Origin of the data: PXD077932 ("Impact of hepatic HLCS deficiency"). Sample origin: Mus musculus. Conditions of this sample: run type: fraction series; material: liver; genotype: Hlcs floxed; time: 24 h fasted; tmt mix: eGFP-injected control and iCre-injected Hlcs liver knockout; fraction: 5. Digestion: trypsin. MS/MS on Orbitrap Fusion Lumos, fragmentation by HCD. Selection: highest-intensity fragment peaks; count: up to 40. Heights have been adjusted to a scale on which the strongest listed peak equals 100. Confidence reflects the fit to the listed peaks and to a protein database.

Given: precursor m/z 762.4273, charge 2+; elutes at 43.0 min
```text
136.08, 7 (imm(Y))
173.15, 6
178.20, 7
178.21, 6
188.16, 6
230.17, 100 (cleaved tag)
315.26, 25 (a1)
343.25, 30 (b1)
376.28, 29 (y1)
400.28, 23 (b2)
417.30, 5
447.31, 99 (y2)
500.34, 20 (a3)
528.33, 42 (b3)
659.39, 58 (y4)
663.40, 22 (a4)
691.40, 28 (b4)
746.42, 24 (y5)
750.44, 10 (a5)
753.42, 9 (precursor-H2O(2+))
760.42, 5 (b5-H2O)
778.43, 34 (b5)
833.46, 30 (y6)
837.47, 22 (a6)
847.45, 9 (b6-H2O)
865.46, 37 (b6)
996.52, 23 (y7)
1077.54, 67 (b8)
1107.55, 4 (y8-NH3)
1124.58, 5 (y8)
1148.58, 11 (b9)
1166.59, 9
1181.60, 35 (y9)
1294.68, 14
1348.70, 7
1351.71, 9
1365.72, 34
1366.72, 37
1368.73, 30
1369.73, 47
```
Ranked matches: {"[+229.1629]-LGQYSSPDAK[+229.1629]": "firm, 99%"}
Molecular formula: C62[13C]8H112N14[15N]2O21
Error: +0.2 ppm
Matched intensity: 79%
Backbone bonds with an ion: 8 of 9
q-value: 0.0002
Neutral mass: 1522.840 Da
Residues whose order the peaks leave open: P7-D8